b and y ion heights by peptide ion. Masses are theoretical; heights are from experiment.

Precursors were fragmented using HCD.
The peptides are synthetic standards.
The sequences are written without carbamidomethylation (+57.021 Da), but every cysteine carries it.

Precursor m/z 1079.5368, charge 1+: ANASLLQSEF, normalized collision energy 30
BEGIN PEAKS
166.086(31) (y(1)),
186.087(66) (b(2)),
257.124(45) (b(3)),
344.156(55) (b(4)),
457.241(100) (b(5)),
510.219(30) (y(4)),
570.325(69) (b(6)),
698.383(27) (b(7))
END PEAKS

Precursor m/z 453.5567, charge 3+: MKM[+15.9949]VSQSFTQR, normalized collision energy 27
BEGIN PEAKS
175.119(14) (y(1)),
202.616(4) (y(3)^2),
260.143(9) (b(2)),
276.150(8) (y(4)^2),
297.143(7) (b(5)^2),
303.178(18) (y(2)),
319.666(1) (y(5)^2),
361.172(4) (b(6)^2),
404.225(100) (y(3)),
404.688(5) (b(7)^2),
407.178(6) (b(3)),
427.212(8) (y(7)^2),
506.247(12) (b(4)),
551.294(65) (y(4)),
593.279(9) (b(5)),
614.311(19) (y(10)^2),
638.326(97) (y(5)),
721.337(5) (b(6)),
766.384(12) (y(6)),
808.369(7) (b(7)),
853.416(5) (y(7)),
1099.520(1) (y(9))
END PEAKS

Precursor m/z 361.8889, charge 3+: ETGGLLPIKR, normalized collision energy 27
BEGIN PEAKS
175.119(6) (y(1)),
257.179(30) (y(4)^2),
303.214(5) (y(2)),
313.721(20) (y(5)^2),
370.263(5) (y(6)^2),
398.774(11) (y(7)^2),
416.298(7) (y(3)),
427.285(46) (y(8)^2),
477.808(4) (y(9)^2),
513.351(100) (y(4)),
626.435(13) (y(5))
END PEAKS

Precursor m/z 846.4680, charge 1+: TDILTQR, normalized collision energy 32
BEGIN PEAKS
175.119(26) (y(1)),
217.082(4) (b(2)),
303.178(5) (y(2)),
330.166(21) (b(3)),
443.250(4) (b(4)),
517.309(3) (y(4)),
544.298(6) (b(5)),
630.393(100) (y(5))
END PEAKS

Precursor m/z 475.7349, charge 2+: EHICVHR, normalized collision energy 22
BEGIN PEAKS
175.119(21) (y(1)),
267.109(62) (b(2)),
312.178(20) (y(2)),
380.193(26) (b(3)),
411.214(42) (y(6)^2),
540.224(2) (b(4)),
571.277(72) (y(4)),
639.292(3) (b(5)),
684.361(100) (y(5)),
776.351(11) (b(6))
END PEAKS

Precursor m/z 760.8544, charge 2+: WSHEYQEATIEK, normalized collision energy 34
BEGIN PEAKS
147.113(76) (y(1)),
274.119(6) (b(2)),
276.155(91) (y(2)),
389.239(39) (y(3)),
411.178(45) (b(3)),
416.175(2) (b(6)^2),
480.696(8) (b(7)^2),
490.287(43) (y(4)),
516.214(6) (b(8)^2),
540.220(40) (b(4)),
561.324(33) (y(5)),
566.738(7) (b(9)^2),
624.299(100) (y(10)^2),
667.815(32) (y(11)^2),
690.367(28) (y(6)),
703.283(22) (b(5)),
818.425(24) (y(7)),
831.342(22) (b(6)),
960.385(24) (b(7)),
981.489(71) (y(8)),
1031.422(20) (b(8)),
1110.531(59) (y(9)),
1132.469(18) (b(9)),
1245.553(5) (b(10)),
1247.590(11) (y(10)),
1334.622(7) (y(11)),
1374.596(2) (b(11))
END PEAKS

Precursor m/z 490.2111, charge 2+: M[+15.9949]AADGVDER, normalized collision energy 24
BEGIN PEAKS
175.119(5) (y(1)),
219.080(74) (b(2)),
290.117(34) (b(3)),
304.162(45) (y(2)),
405.144(18) (b(4)),
419.188(23) (y(3)),
518.257(7) (y(4)),
575.278(39) (y(5)),
676.261(8) (b(7)),
690.305(76) (y(6)),
761.342(100) (y(7)),
832.380(23) (y(8))
END PEAKS

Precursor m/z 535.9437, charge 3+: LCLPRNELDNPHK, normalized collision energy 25
BEGIN PEAKS
147.113(3) (y(1)),
274.122(32) (b(2)),
284.172(2) (y(2)),
381.224(3) (y(3)),
387.206(5) (b(3)),
442.226(3) (b(7)^2),
495.267(6) (y(4)),
556.282(2) (b(9)^2),
561.786(1) (y(9)^2),
610.313(64) (y(10)^2),
613.303(1) (b(10)^2),
666.855(100) (y(11)^2),
723.378(2) (y(6)),
730.359(2) (b(12)^2),
746.870(58) (y(12)^2),
883.445(2) (b(7))
END PEAKS